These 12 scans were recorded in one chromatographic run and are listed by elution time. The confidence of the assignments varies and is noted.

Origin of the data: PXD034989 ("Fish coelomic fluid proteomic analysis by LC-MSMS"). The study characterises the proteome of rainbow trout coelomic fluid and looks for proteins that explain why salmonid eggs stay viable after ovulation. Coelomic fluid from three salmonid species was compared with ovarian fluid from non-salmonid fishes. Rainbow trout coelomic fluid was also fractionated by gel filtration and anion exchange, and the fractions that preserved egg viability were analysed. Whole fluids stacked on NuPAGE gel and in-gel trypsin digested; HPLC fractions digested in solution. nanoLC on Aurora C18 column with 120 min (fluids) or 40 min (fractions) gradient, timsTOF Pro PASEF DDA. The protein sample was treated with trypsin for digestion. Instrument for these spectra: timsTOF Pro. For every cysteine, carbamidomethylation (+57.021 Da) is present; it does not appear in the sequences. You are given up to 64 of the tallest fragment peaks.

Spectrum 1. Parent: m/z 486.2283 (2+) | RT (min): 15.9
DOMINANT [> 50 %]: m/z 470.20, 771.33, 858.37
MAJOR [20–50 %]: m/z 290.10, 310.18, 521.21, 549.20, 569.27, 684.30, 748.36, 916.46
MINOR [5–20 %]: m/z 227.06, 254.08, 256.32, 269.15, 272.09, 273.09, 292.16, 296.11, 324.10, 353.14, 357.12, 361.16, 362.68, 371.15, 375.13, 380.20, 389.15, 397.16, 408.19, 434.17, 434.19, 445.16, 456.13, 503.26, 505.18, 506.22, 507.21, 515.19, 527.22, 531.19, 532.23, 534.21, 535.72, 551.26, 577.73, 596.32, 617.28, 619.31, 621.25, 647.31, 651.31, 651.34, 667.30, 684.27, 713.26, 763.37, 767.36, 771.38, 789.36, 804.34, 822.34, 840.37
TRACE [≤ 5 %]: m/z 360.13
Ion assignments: 310.18 y2 +YK, 470.20 y3 +C, 569.27 y4 +V, 684.30 y5 +D, 771.33 y6 +S, 858.37 y7 +S, 292.16 y2-H2O, 290.10 int. SSD, 296.11 int. CY-CO, 324.10 int. CY, 375.13 int. DVC
Likeliest peptide: ISSDVCYK (very strong)
Molecular formula: C41H66N10O15S; Calculated mass: 970.4430 Da; Error: -1.0 ppm; Intensity explained: 47%

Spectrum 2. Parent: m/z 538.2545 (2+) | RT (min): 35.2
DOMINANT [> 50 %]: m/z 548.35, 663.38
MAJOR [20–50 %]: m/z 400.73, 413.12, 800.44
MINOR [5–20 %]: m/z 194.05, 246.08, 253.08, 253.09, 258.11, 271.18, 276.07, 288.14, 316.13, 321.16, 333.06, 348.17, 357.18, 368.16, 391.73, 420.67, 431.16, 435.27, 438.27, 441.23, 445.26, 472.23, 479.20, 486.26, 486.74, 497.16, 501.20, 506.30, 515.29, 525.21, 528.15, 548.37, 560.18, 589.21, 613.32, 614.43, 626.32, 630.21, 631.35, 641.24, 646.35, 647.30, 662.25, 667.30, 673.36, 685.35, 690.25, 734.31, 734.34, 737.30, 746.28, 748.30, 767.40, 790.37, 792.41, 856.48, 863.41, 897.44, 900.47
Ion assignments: 435.27 y3 +FIR, 548.35 y4 +L, 663.38 y5 +D, 800.44 y6 +H, 400.73 y6++, 276.07 b2 +DC, 413.12 b3 +H, 528.15 b4 +D, 641.24 b5 +L, 271.18 y2-NH3, 646.35 y5-NH3, 391.73 y6-H2O++, 472.23 y7-NH3++, 253.09 int. HD
Likeliest peptide: DCHDLFIR (very strong)
Molecular formula: C46H70N14O14S; Calculated mass: 1074.4917 Da; Error: +2.6 ppm; Intensity explained: 48%

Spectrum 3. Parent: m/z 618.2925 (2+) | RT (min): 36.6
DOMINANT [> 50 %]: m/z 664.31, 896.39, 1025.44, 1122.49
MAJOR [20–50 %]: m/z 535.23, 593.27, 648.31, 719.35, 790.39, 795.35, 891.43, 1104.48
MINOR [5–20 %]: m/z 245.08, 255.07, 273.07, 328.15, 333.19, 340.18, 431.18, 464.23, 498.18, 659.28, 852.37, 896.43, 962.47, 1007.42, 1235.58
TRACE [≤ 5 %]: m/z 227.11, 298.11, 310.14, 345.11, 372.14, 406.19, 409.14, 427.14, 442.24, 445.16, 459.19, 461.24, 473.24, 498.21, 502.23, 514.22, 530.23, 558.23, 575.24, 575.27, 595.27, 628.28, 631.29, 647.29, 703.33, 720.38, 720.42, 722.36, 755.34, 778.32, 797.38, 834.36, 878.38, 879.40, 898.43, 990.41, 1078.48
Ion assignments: 333.19 y3 +GTR, 464.23 y4 +M, 593.27 y5 +E, 664.31 y6 +A, 795.35 y7 +M, 896.39 y8 +T, 1025.44 y9 +E, 1122.49 y10 +P, 340.18 b3 +IPE, 575.27 y5-H2O, 778.32 y7-NH3, 878.38 y8-H2O, 1007.42 y9-H2O, 1104.48 y10-H2O, 1235.58 p, 310.14 int. PET-H2O, 328.15 int. PET, 459.19 int. PETM, 530.23 int. PETMA
Likeliest peptide: IPETMAEMGTR (very strong)
Molecular formula: C50H86N14O18S2; Calculated mass: 1234.5686 Da; Error: +1.5 ppm; Intensity explained: 60%

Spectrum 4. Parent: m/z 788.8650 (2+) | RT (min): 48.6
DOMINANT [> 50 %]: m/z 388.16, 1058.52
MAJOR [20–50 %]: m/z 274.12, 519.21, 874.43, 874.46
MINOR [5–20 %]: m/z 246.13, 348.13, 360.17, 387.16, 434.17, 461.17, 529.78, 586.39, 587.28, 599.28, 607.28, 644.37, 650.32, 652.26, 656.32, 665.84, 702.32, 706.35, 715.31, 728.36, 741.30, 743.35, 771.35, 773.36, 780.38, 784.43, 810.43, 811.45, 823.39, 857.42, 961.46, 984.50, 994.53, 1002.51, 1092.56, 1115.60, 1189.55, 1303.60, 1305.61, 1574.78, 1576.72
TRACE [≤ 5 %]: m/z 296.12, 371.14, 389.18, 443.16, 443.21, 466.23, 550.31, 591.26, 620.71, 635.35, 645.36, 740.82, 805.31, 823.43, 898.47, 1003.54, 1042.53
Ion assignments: 607.28 y5, 706.35 y6 +V, 874.43 y8 +PA, 961.46 y9 +S, 1058.52 y10 +P, 1189.55 y11 +M, 1303.60 y12 +N, 274.12 b2 +CL, 388.16 b3 +N, 519.21 b4 +M, 443.21 y4-NH3, 810.43 y8-CH4SO, 857.42 y8-NH3, 371.14 b3-NH3, 246.13 a2, 360.17 a3, 1576.72 p, 461.17 int. M(ox)DPT
Likeliest peptide: CLNMPSPAVM(ox)DPTK (very strong)
Molecular formula: C65H109N17O22S3; Calculated mass: 1575.7095 Da; Error: +3.8 ppm; Intensity explained: 51%

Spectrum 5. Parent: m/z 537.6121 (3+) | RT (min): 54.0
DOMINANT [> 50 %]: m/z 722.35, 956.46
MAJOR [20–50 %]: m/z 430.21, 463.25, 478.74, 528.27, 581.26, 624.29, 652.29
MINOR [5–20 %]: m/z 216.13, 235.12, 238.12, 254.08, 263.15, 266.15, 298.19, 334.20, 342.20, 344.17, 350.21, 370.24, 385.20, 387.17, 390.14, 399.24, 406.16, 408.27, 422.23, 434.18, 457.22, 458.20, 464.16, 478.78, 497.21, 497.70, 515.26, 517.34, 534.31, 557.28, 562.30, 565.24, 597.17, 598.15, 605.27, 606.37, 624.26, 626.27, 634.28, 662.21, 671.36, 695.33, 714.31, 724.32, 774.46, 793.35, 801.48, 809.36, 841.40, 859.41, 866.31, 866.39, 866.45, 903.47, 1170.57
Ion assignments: 463.25 y5, 722.35 y7 +VC, 859.41 y8 +H, 430.21 y8++, 956.46 y9 +P, 478.74 y9++, 528.27 y10++ +V, 1170.57 y11 +D, 216.13 y2-H2O, 605.27 y6-H2O, 841.40 y8-H2O, 342.20 int. DLI, 390.14 int. CSAA, 652.29 int. PHVCSA
Likeliest peptide: VDLIDVPHVCSAASK (strong)
Molecular formula: C69H115N19O23S; Calculated mass: 1609.8134 Da; Error: +0.7 ppm; Intensity explained: 44%

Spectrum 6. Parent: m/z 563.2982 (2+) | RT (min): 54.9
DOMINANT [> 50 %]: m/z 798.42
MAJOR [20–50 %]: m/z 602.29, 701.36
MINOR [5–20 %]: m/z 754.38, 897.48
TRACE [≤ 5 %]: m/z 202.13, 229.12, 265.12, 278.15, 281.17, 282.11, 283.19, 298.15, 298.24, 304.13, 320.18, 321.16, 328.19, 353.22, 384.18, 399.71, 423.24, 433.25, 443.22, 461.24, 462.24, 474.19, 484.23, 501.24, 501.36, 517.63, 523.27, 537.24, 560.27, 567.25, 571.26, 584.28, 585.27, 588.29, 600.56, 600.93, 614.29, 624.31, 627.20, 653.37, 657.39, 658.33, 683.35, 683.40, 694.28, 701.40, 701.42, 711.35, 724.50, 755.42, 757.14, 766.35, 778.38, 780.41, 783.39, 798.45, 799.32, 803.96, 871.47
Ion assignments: 501.24 y3 +YYR, 602.29 y4 +T, 701.36 y5 +V, 798.42 y6 +P, 399.71 y6++, 897.48 y7 +V, 328.19 b3 +DIV, 321.16 y2-NH3, 584.28 y4-H2O, 683.35 y5-H2O, 780.41 y6-H2O, 265.12 int. TY, 461.24 int. PVTY
Likeliest peptide: DIVPVTYYR (very strong)
Molecular formula: C53H80N12O15; Calculated mass: 1124.5866 Da; Error: -4.2 ppm; Intensity explained: 64%

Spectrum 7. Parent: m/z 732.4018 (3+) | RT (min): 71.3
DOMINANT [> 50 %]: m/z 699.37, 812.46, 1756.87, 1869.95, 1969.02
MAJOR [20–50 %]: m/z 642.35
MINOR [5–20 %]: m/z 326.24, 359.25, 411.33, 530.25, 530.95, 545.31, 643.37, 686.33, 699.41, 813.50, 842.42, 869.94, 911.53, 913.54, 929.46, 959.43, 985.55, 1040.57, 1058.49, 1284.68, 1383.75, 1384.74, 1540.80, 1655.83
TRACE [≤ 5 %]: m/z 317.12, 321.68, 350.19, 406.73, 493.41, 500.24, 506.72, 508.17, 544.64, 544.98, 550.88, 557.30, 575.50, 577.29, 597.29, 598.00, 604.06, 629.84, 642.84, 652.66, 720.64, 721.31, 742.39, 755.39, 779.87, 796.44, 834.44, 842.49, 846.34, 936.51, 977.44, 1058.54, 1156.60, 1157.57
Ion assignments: 359.25 y3 +ALR, 545.31 y5 +AD, 642.35 y6 +P, 321.68 y6++, 699.37 y7 +G, 350.19 y7++, 812.46 y8 +I, 406.73 y8++, 911.53 y9 +V, 1040.57 y10 +E, 742.39 y14++, 1540.80 y15 +G, 1655.83 y16 +D, 1756.87 y17 +T, 1869.95 y18 +I, 1969.02 y19 +V, 326.24 b3 +LIV, 1284.68 b12, 642.84 b12++, 1383.75 b13 +V, 869.94 y17-H2O++
Likeliest peptide: LIVITDGEAKDEVIGPADALR (very strong)
Molecular formula: C96H163N25O33; Calculated mass: 2194.1845 Da; Error: -0.4 ppm; Intensity explained: 70%

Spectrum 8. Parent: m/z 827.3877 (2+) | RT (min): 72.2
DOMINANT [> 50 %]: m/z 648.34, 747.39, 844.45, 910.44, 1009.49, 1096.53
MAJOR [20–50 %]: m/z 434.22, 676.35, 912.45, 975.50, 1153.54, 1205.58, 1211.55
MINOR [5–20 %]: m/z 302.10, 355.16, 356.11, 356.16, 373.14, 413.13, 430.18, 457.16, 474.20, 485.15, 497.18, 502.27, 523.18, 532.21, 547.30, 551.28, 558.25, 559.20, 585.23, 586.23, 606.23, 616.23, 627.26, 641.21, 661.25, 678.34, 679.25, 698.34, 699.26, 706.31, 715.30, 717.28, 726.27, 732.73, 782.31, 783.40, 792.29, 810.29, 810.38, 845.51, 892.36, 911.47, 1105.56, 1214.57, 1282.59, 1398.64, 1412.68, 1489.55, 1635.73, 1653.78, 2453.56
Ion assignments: 551.28 y4, 648.34 y5 +P, 844.45 y7 +PV, 975.50 y8 +M, 1205.58 y10 +TE, 302.10 b3 +DGE, 679.25 b6 +FTE, 810.29 b7 +M, 532.21 b5-H2O, 661.25 b6-H2O, 792.29 b7-H2O, 355.16 int. PEQ
Likeliest peptide: DGEFTEMPVPEQFK (strong)
Molecular formula: C74H108N16O25S; Calculated mass: 1652.7392 Da; Error: +13.1 ppm; Intensity explained: 31%
Likely co-fragmented peptide: NEEEGWYAELGAMR [z=2] - 373.14 b3, 434.22 y4, 547.30 y5, 676.35 y6, 910.44 y8, 1096.53 y9, 1153.54 y10, 1282.59 y11

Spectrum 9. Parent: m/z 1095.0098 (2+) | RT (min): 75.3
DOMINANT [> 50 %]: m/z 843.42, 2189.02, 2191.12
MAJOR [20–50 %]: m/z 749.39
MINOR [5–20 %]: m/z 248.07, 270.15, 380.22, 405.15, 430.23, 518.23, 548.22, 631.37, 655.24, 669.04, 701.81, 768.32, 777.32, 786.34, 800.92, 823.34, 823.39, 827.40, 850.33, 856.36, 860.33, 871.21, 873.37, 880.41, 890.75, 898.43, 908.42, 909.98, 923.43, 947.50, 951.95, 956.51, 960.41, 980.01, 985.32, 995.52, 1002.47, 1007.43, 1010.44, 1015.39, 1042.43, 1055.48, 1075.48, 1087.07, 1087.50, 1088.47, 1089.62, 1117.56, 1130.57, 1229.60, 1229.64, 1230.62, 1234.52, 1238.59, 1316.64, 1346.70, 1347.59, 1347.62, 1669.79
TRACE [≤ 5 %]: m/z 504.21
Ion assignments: 843.42 y7, 956.51 y8 +I, 1229.60 y10 +LC, 1316.64 y11 +S, 786.34 b7, 873.37 b8 +S, 960.41 b9 +S, 270.15 b3-H2O, 504.21 b5-H2O, 768.32 b7-H2O, 1055.48 b10-H2O, 2189.02 p, 1230.62 y10 isotope
Likeliest peptide: SLSSM(ox)TYSSLCIPDDIVER (strong)
Molecular formula: C91H149N23O35S2; Calculated mass: 2188.0028 Da; Error: +1.0 ppm; Intensity explained: 37%

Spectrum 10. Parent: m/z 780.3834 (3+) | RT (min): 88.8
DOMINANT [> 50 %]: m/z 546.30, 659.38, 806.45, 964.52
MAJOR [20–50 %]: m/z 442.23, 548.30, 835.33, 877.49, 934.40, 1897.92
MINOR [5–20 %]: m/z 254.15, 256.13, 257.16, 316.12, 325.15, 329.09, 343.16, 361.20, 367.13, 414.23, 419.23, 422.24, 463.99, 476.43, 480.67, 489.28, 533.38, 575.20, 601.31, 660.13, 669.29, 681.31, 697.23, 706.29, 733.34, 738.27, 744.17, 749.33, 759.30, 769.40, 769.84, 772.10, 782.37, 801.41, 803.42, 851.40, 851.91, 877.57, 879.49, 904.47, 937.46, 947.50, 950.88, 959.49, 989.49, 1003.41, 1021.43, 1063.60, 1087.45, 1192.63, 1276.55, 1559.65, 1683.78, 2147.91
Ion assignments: 489.28 y4, 546.30 y5 +G, 659.38 y6 +I, 806.45 y7 +F, 877.49 y8 +A, 964.52 y9 +S, 1063.60 y10 +V, 1192.63 y11 +E, 851.40 y15++, 1897.92 y17 +PV, 343.16 b4, 442.23 b5 +V, 801.41 b8 +PVY, 1276.55 b12, 257.16 y2-NH3, 947.50 y9-NH3, 1683.78 y15-H2O, 325.15 b4-H2O, 414.23 a5, 254.15 int. GVP, 419.23 int. SAFI, 706.29 int. PVYGEC
Likeliest peptide: DIGGVPVYGECEVSAFIGSQVR (very strong)
Molecular formula: C102H159N27O34S; Calculated mass: 2338.1263 Da; Error: +0.9 ppm; Intensity explained: 62%

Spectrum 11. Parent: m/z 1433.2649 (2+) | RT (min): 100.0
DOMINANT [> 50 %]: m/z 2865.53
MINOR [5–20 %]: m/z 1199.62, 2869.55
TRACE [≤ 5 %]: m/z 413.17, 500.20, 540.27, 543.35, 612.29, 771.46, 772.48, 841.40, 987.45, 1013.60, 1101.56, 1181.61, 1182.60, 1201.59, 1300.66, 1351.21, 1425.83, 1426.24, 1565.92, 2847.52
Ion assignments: 543.35 y5, 771.46 y7 +LD, 987.45 b9, 1199.62 b11 +IV, 1300.66 b12 +T, 413.17 b4-NH3, 500.20 b5-NH3, 612.29 b6-H2O, 841.40 b8-NH3, 1181.61 b11-H2O, 1182.60 b11-NH3, 2865.53 p
Likeliest peptide: QTEASIDIEIVTPDDIILQLDPVSLK (weak)

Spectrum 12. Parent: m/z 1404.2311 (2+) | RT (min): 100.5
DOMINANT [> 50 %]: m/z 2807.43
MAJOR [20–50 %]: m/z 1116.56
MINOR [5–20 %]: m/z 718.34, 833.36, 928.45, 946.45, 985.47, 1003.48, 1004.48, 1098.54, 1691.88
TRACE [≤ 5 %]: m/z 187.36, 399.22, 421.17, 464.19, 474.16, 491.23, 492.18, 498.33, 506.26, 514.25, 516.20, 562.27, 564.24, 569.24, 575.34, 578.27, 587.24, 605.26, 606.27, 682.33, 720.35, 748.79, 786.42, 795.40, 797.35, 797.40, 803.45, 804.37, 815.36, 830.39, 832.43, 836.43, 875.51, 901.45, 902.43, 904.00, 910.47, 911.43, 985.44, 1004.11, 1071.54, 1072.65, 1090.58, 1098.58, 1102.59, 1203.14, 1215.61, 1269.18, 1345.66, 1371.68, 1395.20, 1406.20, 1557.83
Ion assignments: 575.34 y5, 803.45 y7 +DL, 1691.88 y16, 492.18 b5, 605.26 b6 +I, 718.34 b7 +L, 833.36 b8 +D, 946.45 b9 +I, 1003.48 b10 +G, 1116.56 b11 +L, 1371.68 b14 +PTG, 474.16 b5-H2O, 587.24 b6-H2O, 815.36 b8-H2O, 928.45 b9-H2O, 1098.54 b11-H2O, 1395.20 p-H2O++, 2807.43 p, 399.22 int. LDIG
Likeliest peptide: DASMSILDIGLPTGFTVNTADLDLLSK (strong)
Molecular formula: C123H203N29O43S; Calculated mass: 2806.4310 Da; Error: +5.9 ppm; Intensity explained: 70%